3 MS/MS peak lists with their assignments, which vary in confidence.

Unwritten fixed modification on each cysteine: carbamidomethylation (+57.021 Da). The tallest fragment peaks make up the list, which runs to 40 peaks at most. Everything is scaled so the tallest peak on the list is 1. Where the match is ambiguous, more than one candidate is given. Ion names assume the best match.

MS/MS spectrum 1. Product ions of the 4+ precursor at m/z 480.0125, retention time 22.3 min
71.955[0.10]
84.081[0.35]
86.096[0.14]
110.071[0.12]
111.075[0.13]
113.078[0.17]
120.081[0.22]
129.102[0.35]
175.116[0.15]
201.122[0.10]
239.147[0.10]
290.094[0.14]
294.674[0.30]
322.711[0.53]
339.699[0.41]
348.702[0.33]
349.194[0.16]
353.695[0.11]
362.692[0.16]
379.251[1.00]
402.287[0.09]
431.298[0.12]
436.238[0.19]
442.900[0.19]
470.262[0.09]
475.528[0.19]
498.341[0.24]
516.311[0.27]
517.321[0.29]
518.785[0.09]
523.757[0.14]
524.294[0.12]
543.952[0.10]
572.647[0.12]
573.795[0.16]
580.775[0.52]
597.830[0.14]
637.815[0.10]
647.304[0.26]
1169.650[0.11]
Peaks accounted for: 175.116 y1 +R | 516.311 y4 +DLL | 322.711 y5++ +K | 379.251 y6++ +L | 362.692 b6++ | 436.238 b7++ +F | 580.775 b10++ +SSD | 543.952 b14+++ | 239.147 b2-NH3 | 353.695 b6-H2O++ | 84.081 imm(K-NH3) | 86.096 imm(L/I) | 110.071 imm(H) | 120.081 imm(F)
Peptide: VRFPSHFSSDLKDLLR (prob. 0.90)
Calculated mass: 1916.0268 Da
Cleavages seen: 7 of 15

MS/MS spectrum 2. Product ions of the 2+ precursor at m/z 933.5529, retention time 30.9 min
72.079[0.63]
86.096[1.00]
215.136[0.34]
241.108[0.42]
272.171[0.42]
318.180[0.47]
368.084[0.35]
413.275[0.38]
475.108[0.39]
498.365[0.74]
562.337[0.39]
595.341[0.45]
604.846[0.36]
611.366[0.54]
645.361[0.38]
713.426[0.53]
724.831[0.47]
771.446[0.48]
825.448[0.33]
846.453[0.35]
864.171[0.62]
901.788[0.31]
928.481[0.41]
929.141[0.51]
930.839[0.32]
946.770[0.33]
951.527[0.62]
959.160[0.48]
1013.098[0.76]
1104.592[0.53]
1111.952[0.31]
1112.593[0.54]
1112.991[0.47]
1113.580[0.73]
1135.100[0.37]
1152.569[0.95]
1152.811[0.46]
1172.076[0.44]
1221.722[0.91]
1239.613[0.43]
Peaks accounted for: 272.171 y2 +PR | 413.275 b4 | 604.846 y11-NH3++ | 72.079 imm(V) | 86.096 imm(L/I)
Peptide: LVSIIDQIDKAVSVIPR (prob. 0.60) or none of these (prob. 0.40)

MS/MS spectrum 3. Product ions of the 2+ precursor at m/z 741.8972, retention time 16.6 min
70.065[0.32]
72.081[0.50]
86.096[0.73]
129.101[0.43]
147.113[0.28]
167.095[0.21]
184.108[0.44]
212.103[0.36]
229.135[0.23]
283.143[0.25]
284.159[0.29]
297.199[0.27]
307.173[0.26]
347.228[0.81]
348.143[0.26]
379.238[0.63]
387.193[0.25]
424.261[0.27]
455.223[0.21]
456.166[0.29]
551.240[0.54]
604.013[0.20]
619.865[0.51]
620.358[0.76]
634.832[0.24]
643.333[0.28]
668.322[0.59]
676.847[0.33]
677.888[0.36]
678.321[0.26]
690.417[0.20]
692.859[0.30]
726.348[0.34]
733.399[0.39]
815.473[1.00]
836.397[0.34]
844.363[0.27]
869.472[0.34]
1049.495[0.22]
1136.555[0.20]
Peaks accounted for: 815.473 y7 | 619.865 y11++ | 456.166 b4 | 668.322 b6 +LV | 551.240 b5-H2O | 1049.495 b10-NH3 | 733.399 parent-NH3++ | 284.159 VPS internal | 70.065 imm(P) | 72.081 imm(V) | 86.096 imm(L/I)
Peptide: EDPNLVPSITNKR (prob. 0.90)
Calculated mass: 1481.7838 Da
Cleavages seen: 3 of 12

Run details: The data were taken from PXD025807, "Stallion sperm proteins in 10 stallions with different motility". Species of origin: Equus caballus. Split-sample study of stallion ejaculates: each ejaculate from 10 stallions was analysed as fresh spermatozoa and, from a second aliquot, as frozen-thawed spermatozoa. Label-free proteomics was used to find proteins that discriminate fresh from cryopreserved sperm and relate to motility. The enzyme used for digestion was trypsin. Note that fragmentation was by CID.